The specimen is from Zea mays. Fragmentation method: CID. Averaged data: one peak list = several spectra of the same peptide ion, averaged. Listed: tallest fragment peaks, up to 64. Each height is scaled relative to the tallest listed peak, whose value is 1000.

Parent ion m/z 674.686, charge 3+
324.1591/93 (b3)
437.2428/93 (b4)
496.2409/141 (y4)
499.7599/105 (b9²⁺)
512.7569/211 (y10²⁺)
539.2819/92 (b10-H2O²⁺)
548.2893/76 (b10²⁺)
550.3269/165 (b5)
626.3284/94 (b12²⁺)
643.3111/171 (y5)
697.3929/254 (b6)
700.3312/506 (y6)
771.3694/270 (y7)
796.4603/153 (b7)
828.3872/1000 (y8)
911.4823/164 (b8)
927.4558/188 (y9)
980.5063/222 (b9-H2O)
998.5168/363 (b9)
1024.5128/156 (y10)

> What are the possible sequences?
1. VSHILFVDSPVGAGFSFSR (0.99)